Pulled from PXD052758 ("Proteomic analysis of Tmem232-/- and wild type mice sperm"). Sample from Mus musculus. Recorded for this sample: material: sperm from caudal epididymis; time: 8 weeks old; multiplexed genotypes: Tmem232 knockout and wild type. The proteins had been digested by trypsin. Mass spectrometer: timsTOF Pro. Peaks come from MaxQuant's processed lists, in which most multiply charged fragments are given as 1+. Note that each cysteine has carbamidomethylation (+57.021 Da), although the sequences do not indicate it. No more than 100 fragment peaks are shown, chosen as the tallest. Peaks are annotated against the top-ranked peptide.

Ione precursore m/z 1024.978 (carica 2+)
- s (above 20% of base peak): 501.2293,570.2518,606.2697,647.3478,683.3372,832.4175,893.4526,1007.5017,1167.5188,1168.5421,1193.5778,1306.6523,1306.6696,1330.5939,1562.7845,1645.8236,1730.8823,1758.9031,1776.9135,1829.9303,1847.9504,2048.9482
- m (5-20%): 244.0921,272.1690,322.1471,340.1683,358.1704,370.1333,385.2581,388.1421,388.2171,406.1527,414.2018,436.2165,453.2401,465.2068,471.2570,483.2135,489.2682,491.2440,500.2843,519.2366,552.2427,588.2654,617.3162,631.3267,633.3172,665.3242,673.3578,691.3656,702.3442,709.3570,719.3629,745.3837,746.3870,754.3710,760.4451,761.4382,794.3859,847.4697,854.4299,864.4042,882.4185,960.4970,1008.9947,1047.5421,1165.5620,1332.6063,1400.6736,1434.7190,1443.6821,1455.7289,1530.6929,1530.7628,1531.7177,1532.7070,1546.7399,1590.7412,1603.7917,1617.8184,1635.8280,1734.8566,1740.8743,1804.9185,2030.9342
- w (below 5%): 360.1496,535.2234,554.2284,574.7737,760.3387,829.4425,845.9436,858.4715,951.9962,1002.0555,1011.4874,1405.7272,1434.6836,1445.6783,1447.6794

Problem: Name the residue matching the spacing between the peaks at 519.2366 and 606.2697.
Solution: The spacing comes out at 87.0331. That corresponds to serine (S), residue mass 87.0320.

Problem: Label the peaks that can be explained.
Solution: y2+ +PR at 272.17 | y3+ +L at 385.26 | y4+ +D at 500.28 | y5+ +F at 647.35 | y6+ +I at 760.45 | y7+ +S at 847.47 | y8+ +C at 1007.50 | y9+ +C at 1167.52 | y10+ +Y at 1330.59 | y11+ +L at 1443.68 | y12+ +S at 1530.69 | b5+ at 406.15 | b6+ +I at 519.24 | b7+ +S at 606.27 | b8+ +L at 719.36 | b9+ +Y at 882.42 | y7-H2O+ at 829.44 | b3-H2O+ at 244.09 | b5-H2O+ at 388.14 | b6-H2O+ at 501.23 | b7-H2O+ at 588.27 | b9-H2O+ at 864.40 | a6+ at 491.24 | a8+ at 691.37 | a9+ at 854.43 | precursor+ at 2048.95 | int(IFDL) at 489.27

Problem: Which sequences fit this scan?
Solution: SSSGSISLYCCSIFDLPR 0.99